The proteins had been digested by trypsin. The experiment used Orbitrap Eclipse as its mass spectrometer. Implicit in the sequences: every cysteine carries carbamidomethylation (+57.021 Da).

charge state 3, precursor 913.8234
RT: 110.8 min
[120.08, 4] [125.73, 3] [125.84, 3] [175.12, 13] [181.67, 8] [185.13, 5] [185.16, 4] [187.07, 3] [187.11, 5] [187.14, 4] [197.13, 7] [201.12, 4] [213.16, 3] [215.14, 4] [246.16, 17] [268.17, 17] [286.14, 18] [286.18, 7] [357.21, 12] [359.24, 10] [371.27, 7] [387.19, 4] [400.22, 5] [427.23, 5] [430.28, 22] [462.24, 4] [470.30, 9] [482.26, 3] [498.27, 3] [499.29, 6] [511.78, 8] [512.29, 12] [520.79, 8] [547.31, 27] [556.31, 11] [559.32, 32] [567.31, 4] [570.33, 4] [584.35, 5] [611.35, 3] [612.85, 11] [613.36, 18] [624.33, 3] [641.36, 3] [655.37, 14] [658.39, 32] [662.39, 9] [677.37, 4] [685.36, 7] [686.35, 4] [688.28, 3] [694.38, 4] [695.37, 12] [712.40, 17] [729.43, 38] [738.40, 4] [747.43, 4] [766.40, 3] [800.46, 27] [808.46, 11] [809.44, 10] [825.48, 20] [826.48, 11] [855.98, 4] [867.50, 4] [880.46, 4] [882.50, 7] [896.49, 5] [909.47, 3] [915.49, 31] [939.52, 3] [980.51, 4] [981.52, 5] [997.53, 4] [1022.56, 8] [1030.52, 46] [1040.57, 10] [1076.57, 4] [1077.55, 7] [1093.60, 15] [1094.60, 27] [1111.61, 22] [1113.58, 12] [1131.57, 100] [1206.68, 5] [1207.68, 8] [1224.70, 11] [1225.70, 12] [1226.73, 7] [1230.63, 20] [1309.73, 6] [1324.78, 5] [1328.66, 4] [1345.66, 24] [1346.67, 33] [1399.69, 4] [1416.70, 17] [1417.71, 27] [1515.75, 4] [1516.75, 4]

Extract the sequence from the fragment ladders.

The precursor sits at m/z 913.8234 with charge 3+, so the neutral mass is 2738.448 Da.

y series, read from the C-terminus, starting from water plus a proton (19.018):
y1 175.12: +156.10 = R
y2 246.16: +71.04 = A
y3 359.24: +113.08 = L/I
y4 430.28: +71.04 = A
y5 559.32: +129.04 = E
y6 658.39: +99.07 = V
y7 729.43: +71.04 = A
y8 800.46: +71.03 = A
y9 915.49: +115.03 = D
y10 1030.52: +115.03 = D
y11 1131.57: +101.05 = T
y12 1230.63: +99.06 = V
y13 1345.66: +115.03 = D
y14 1416.70: +71.04 = A
Interval from the last y ion to the full peptide (MH+): 1322.76 = an unread stretch

b series, N-terminal residue first, counted from a proton (1.007):
b2 215.14: +214.13 = a gap, perhaps L/I + T
b3 286.18: +71.04 = A
b5 470.30: +184.12 = a gap, perhaps A + L/I
b7 712.40: +242.10 = a gap, perhaps N + Q
b8 825.48: +113.08 = L/I
b9 882.50: +57.02 = G
b11 1040.57: +158.07 = a gap, perhaps A + S, or G + T
b12 1111.61: +71.04 = A
b13 1224.70: +113.09 = L/I

The complement of y 1416.70 lies 99.06 from b 1224.70: V

Putting the steps together: <214.13>A<184.12><242.10>LG<158.07>ALVADVTDDAAVEALAR. This is not a full sequence. Read L as L or I.

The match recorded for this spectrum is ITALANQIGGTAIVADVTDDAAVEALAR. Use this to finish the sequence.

IT weighs 214.132, for the gap of 214.13.
LA weighs 184.121, for the gap of 184.12.
NQ weighs 242.102, for the gap of 242.10.
GT weighs 158.069, for the gap of 158.07.
Calculated mass 2738.445 Da; observed 2738.448 Da.

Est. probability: 99%
Interpreted peaks: 1131.57 -> y11+, 1030.52 -> y10+, 729.43 -> y7+, 1346.67 -> y13+ iso1, 559.32 -> y5+, 658.39 -> y6+, 915.49 -> y9+, 800.46 -> y8+, 1417.71 -> y14+ iso1, 1345.66 -> y13+, 1111.61 -> b12+, 430.28 -> y4+, 1230.63 -> y12+, 825.48 -> b8+, 286.14 -> int VAD, 268.17 -> b3-H2O+, 712.40 -> b7+, 246.16 -> y2+, 1416.70 -> y14+, 1093.60 -> b12-H2O+, 175.12 -> y1+, 695.37 -> b7-NH3+, 357.21 -> int TALA, 1224.70 -> b13+, 808.46 -> b8-NH3+, 359.24 -> y3+, 1040.57 -> b11+, 470.30 -> b5+, 1207.68 -> b13-NH3+, 1022.56 -> b11-H2O+, 197.13 -> b2-H2O+, 882.50 -> b9+, 286.18 -> b3+, 1206.68 -> b13-H2O+, 185.13 -> int AL, 427.23 -> int LANQ, 185.16 -> int IV-CO, 215.14 -> b2+, 201.12 -> int VT, 387.19 -> int ADVT, 567.31 -> b6-NH3+, 187.14 -> a2+, 213.16 -> int IV, 641.36 -> y6-NH3+, 187.07 -> int AD